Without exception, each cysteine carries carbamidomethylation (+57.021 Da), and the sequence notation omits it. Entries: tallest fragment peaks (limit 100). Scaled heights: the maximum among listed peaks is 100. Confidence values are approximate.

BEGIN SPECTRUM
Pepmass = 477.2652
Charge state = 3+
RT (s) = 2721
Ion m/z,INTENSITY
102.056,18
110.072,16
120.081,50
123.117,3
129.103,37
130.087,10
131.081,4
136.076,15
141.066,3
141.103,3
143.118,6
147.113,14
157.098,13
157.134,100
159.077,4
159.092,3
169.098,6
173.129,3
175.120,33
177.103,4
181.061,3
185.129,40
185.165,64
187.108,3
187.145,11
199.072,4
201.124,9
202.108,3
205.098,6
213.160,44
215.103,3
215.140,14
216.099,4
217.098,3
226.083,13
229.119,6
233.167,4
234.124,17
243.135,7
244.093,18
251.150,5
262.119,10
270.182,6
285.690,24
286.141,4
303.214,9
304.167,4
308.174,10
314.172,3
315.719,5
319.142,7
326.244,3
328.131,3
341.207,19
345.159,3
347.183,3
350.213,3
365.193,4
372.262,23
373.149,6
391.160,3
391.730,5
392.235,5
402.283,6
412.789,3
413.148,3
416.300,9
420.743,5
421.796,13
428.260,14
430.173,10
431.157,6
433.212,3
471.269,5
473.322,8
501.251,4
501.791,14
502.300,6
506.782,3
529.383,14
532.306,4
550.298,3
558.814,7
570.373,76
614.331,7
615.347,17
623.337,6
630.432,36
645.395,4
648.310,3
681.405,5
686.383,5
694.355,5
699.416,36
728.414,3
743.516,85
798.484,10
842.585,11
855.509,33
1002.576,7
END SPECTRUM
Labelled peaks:
175.12 → y1 +R
303.21 → y2 +K
402.28 → y3 +V
473.32 → y4 +A
570.37 → y5 +P
285.69 → y5++
699.42 → y6 +E
350.21 → y6++
798.48 → y7 +V
855.51 → y8 +G
428.26 → y8++
1002.58 → y9 +F
501.79 → y9++
558.81 → y10++ +N
623.34 → y11++ +E
185.13 → b2 +AL
314.17 → b3 +E
681.41 → y6-H2O
341.21 → y6-H2O++
550.30 → y10-NH3++
614.33 → y11-H2O++
157.13 → a2
129.10 → internal GV-CO
141.10 → internal PA-CO
157.10 → internal GV
169.10 → internal PA
177.10 → internal FG-CO
201.12 → internal VE-CO
205.10 → internal FG
215.14 → internal LE-CO
216.10 → internal EN-CO
226.08 → internal EN-H2O
229.12 → internal VE
234.12 → internal NF-CO
243.14 → internal LE
244.09 → internal EN
262.12 → internal NF
286.14 → internal GVE
304.17 → internal FGV
319.14 → internal NFG
373.15 → internal ENF-H2O
391.16 → internal ENF
433.21 → internal FGVE
102.06 → imm E
120.08 → imm F
Candidate sequences:
1. ALENFGVEPAVKR 99%
Theoretical neutral mass: 1428.7725 Da | Precursor error: +0.9 ppm | Bonds covered: 11 of 12 | Protein: Signal peptide peptidase (signal, D8LBW2) | Location: 307-319

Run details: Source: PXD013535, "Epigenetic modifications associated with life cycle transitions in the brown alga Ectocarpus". The biological material was derived from Ectocarpus siliculosus. Proteolytic enzyme: trypsin. Instrument and fragmentation method: Q Exactive HF-X, HCD.